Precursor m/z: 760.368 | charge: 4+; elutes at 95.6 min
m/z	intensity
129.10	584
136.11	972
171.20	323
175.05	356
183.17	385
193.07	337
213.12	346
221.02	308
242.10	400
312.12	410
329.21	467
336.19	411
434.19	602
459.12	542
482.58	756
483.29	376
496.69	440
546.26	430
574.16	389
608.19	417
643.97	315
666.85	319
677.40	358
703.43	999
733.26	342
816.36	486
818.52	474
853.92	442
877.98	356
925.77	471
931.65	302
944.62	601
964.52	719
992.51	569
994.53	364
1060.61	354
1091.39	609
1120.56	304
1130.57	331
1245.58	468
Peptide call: GAPLLGEHTDEVLAGLGYDADQIEDFHR (confidence 0.99)
PTMs: none; Formula: C133H200N36O46; Monoisotopic mass: 3037.4417 Da; Intensity explained: 44%; Bonds covered: 13 of 27; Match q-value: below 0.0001; Species: Mycolicibacterium smegmatis; Measured neutral mass: 3037.443 Da; Order not shown by the fragments: G1-A2, P3-E11, V12-L13, G15-Y18, A20-D21
Labelled peaks: 175.05 = y1, 312.12 = y2, 459.12 = y3, 574.16 = y4, 703.43 = y5, 816.36 = y6, 944.62 = y7, 1130.57 = y9, 1245.58 = y10, 818.52 = y14(2+), 546.26 = y14(3+), 853.92 = y15(2+), 129.10 = b2, 1120.56 = b11, 666.85 = b13(2+), 136.11 = immonium Y

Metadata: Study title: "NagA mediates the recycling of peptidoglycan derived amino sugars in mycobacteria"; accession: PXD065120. Organism: Mycolicibacterium smegmatis. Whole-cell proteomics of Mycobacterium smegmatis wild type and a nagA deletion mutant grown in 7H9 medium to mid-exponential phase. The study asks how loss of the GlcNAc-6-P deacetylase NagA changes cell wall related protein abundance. Recorded for this sample: material: whole cells; medium: Middlebrook 7H9; time: mid-exponential phase (OD600 0.8); genotype: nagA deletion mutant. Protease used: trypsin. The mass spectrometer used for acquisition was Orbitrap Fusion. Low-resolution MS/MS; allow 0.5 m/z on fragment masses.